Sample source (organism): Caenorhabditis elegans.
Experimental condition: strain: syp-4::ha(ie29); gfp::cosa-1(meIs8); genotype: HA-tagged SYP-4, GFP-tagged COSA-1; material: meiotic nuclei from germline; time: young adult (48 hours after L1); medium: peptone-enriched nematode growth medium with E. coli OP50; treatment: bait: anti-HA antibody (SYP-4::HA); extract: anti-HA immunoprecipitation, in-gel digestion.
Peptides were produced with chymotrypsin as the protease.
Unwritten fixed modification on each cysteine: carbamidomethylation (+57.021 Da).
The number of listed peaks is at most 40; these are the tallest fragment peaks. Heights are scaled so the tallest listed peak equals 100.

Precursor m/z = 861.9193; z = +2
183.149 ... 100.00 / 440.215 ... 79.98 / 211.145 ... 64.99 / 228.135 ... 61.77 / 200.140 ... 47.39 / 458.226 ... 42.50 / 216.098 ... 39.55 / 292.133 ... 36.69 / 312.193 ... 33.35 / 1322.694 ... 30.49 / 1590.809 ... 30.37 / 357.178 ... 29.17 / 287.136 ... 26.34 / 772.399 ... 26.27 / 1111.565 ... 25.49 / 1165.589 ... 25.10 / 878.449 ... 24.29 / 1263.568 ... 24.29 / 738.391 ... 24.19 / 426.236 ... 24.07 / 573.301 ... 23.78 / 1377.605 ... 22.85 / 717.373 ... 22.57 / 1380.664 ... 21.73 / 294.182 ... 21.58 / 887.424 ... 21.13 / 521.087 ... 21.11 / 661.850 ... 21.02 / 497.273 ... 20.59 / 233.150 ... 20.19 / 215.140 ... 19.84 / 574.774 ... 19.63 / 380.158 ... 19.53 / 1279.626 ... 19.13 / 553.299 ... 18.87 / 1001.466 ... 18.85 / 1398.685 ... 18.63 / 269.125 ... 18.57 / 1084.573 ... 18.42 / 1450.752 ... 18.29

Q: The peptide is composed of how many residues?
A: 15 residues.

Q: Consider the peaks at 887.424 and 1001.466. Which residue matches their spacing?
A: For a gap of 114.042, the match is asparagine (N), with residue mass 114.043.

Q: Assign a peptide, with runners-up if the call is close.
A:
* RSSIEAQDNFDNITL [high]

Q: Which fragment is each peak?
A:
y(2) 233.15
b(5) 573.30
b(7) 772.40
b(8) 887.42
b(9) 1001.47
b(10)^2+ 574.77
b(11) 1263.57
b(12) 1377.61
y(2)-H2O 215.14

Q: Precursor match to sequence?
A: Referenced to the computed m/z of 861.9183, the error is +1.2 ppm.

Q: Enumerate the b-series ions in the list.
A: b5, b7, b8, b9, b10, b11 and b12.